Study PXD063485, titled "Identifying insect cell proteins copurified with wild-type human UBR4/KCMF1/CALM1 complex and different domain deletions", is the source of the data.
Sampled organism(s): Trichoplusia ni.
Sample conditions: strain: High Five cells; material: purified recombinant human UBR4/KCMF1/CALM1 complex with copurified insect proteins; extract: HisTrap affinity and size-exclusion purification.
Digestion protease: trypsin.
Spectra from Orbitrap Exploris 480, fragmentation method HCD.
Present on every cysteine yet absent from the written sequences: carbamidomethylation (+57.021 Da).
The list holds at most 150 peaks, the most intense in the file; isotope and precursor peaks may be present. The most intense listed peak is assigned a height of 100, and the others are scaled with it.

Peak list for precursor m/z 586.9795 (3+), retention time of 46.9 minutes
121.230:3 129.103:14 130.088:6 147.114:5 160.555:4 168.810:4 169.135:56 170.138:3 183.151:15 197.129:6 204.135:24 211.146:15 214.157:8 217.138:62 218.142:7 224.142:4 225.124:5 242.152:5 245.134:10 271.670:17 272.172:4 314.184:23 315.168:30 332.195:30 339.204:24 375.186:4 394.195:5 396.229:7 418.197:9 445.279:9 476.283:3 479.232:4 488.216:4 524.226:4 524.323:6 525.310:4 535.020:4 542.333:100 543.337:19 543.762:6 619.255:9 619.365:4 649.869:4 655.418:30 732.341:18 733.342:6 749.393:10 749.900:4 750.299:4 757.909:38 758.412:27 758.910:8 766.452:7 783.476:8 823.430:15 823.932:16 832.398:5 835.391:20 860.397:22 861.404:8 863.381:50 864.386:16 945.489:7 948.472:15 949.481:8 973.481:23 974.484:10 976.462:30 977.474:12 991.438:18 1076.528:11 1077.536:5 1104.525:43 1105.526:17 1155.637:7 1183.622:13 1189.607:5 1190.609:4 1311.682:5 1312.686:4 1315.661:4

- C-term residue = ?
  Lysine (K).

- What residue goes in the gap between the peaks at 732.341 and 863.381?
  Difference 131.040, in line with methionine (M) (residue mass 131.040).

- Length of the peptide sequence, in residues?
  15 residues long.

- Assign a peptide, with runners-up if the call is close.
  1. IMTDRDMIQLPIQGK 99%

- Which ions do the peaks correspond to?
  y1-H2O 129.103 | y1-NH3 130.088 | y1 147.114 | LP-CO internal 183.151 | y2 204.135 | LP internal 211.146 | IQ-CO internal 214.157 | a2 217.138 | a2+i 218.142 | IQ internal 242.152 | b2 245.134 | y5(2+) 271.670 | y5(2+)+i 272.172 | y3-H2O 314.184 | y3-NH3 315.168 | y3 332.195 | QLP internal 339.204 | PIQG internal 396.229 | y4 445.279 | TDRD internal 488.216 | y5-NH3 525.310 | y5 542.333 | y5+i 543.337 | b9-H2O(2+) 543.762 | y11(2+) 649.869 | y6 655.418 | b6 732.341 | b6+i 733.342 | y13-NH3(2+) 749.393 | y13-NH3(2+)+i 749.900 | y13(2+) 757.909 | y13(2+)+i 758.412 | y13(2+)+2i 758.910 | y7-NH3 766.452 | y7 783.476 | y14(2+) 823.430 | y14(2+)+i 823.932 | a7 835.391 | b7 863.381 | b7+i 864.386 | a8 948.472 | a8+i 949.481 | b8 976.462 | b8+i 977.474 | a9 1076.528 | a9+i 1077.536 | b9 1104.525 | b9+i 1105.526